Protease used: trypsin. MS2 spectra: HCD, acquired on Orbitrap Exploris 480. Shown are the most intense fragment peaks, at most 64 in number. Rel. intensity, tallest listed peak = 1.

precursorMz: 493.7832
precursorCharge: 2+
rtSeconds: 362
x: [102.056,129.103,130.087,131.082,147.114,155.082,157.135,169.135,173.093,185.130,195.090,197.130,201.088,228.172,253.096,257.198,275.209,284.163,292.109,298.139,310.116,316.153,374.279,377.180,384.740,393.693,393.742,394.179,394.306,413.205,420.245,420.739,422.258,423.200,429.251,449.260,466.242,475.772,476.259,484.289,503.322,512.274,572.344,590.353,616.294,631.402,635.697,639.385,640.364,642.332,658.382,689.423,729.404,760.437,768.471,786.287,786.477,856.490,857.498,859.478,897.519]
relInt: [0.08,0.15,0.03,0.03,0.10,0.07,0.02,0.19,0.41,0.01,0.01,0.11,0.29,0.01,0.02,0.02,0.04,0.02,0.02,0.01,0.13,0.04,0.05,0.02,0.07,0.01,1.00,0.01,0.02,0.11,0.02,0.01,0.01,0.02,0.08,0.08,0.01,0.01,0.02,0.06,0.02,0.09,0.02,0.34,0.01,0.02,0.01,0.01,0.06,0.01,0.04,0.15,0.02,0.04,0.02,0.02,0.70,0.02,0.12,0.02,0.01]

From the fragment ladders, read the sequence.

Precursor at m/z 493.7832 and 2+, hence neutral mass 985.552 Da.

Series: y; read from: C-terminus; start: water plus a proton (19.018):
y1 147.114: +128.096 = K
y2 275.209: +128.095 = K
y3 374.279: +99.070 = V
y4 503.322: +129.043 = E
y5 590.353: +87.031 = S
y6 689.423: +99.070 = V
y7 786.477: +97.054 = P
Remaining mass between the last y ion and MH+: 200.08 = a gap that could be A + E

b ions: N-terminus first, starting mass one proton (1.007):
b2 201.088: +200.081 = a gap that could be A + E, or C + P
b3 298.139: +97.051 = P

That gives [200.081]PVSEVKK; these steps do not settle the rest.

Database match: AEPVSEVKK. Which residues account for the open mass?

200.081 Da is AE, whose residues add up to 200.080.
Total: 985.544 Da calculated, 985.552 Da from the precursor.

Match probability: 99%
Interpreted peaks: 147.114 = y1, 275.209 = y2, 374.279 = y3, 503.322 = y4, 590.353 = y5, 689.423 = y6, 786.477 = y7, 393.742 = y7^2, 201.088 = b2, 298.139 = b3, 129.103 = y1-H2O, 130.087 = y1-NH3, 257.198 = y2-H2O, 572.344 = y5-H2O, 768.471 = y7-H2O, 384.740 = y7-H2O^2, 449.260 = y8-H2O^2, 173.093 = a2, 169.135 = internal-PV-CO, 197.130 = internal-PV, 228.172 = internal-VK, 284.163 = internal-PVS, 316.153 = internal-VSE, 413.205 = internal-EPVS, 512.274 = internal-PVSEV, 102.056 = imm(E)